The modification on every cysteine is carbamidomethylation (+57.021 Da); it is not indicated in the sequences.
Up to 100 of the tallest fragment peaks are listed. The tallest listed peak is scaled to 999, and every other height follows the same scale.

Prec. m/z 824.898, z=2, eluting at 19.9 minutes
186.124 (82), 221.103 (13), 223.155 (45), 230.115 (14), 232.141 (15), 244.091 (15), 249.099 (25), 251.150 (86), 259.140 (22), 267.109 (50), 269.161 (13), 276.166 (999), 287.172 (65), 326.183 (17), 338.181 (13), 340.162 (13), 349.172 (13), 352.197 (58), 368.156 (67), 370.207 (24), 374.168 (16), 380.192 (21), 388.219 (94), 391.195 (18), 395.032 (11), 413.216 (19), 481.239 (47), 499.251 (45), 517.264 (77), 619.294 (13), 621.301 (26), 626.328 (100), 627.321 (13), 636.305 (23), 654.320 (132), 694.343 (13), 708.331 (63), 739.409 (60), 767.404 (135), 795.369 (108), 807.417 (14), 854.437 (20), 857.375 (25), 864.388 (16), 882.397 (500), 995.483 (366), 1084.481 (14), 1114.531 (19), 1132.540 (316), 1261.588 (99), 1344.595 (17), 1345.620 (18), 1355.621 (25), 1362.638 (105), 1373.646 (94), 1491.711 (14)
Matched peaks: 276.166 = y2+ +TR, 391.195 = y3+ +D, 621.301 = y5+ +MV, 708.331 = y6+ +S, 795.369 = y7+ +S, 882.397 = y8+ +S, 995.483 = y9+ +L, 1132.540 = y10+ +H, 1261.588 = y11+ +E, 1362.638 = y12+ +T, 287.172 = b3+ +TGK, 388.219 = b4+ +T, 517.264 = b5+ +E, 654.320 = b6+ +H, 767.404 = b7+ +L, 854.437 = b8+ +S, 1373.646 = b13+, 259.140 = y2-NH3+, 374.168 = y3-NH3+, 864.388 = y8-H2O+, 1114.531 = y10-H2O+, 1345.620 = y12-NH3+, 269.161 = b3-H2O+, 370.207 = b4-H2O+, 499.251 = b5-H2O+, 636.305 = b6-H2O+, 1355.621 = b13-H2O+, 626.328 = a6+, 739.409 = a7+, 186.124 = GK internal, 223.155 = HL-CO internal, 249.099 = EH-H2O internal, 251.150 = HL internal, 267.109 = EH internal, 338.181 = HLS internal, 368.156 = TEH internal, 380.192 = EHL internal, 481.239 = TEHL internal
Best hit: TGKTEHLSSSMVDTR, probability 99%
Modifications: none
Formula: C66H113N21O26S
Share of listed intensity explained: 93%
Cleavages seen: 10 of 14
Taxon: Leishmania mexicana

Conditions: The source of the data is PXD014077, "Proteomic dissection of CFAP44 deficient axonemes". Sample from Leishmania mexicana MHOM/GT/2001/U1103. Conditions of this sample: strain: MHOM/GT/2001/U1103 Cas9 T7; material: flagellar skeletons (axonemes) of promastigotes; genotype: parental (Cas9 T7); extract: detergent- and salt-insoluble flagellar skeleton fraction. Digestion enzyme: trypsin. Tandem mass spectra were obtained on Q Exactive by means of HCD fragmentation.